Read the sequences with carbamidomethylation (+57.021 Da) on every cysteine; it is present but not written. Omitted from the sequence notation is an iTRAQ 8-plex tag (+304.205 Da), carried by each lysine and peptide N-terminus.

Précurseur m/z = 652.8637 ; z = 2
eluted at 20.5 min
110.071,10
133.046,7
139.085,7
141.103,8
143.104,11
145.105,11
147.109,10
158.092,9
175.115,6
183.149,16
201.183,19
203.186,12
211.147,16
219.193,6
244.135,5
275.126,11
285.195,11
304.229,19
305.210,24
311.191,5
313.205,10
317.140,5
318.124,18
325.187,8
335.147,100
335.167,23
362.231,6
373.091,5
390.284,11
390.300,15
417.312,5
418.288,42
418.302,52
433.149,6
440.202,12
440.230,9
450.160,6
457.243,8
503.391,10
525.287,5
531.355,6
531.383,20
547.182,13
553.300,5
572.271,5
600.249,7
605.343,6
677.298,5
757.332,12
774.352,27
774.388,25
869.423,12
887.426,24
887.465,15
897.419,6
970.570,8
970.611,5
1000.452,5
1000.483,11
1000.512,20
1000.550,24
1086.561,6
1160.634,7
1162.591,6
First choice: LLPLNDCR
Confidence: high
Modified residues: only the fixed ones
Theoretical neutral mass: 1303.7225 Da
Mass error: -7.4 ppm
Intensity explained: 44%
Backbone bonds with an ion: 5 of 7
Organism: Rattus norvegicus
Measured neutral mass: 1303.713 Da
Residues whose order the peaks leave open: L4-D6
Peak identities: 335.147 -> y2, 418.302 -> b1, 774.352 -> y6, 305.210 -> tag ion, 887.426 -> y7, 531.383 -> b2, 318.124 -> y2-NH3, 390.300 -> a1, 547.182 -> y4-NH3, 869.423 -> y7-H2O, 757.332 -> y6-NH3, 503.391 -> a2, 158.092 -> y1-NH3, 970.570 -> b6, 325.187 -> int. PLN, 433.149 -> y3-NH3, 175.115 -> y1, 677.298 -> y5, 317.140 -> y2-H2O

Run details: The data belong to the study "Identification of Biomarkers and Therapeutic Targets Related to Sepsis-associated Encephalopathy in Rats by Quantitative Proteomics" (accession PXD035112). organism=Rattus norvegicus. Sample conditions: strain: Sprague-Dawley; material: whole brain tissue; time: 24 h after surgery; mixed groups: cecal ligation and puncture sepsis and sham surgery. Proteins were subjected to digestion with trypsin. Instrument: TripleTOF 5600.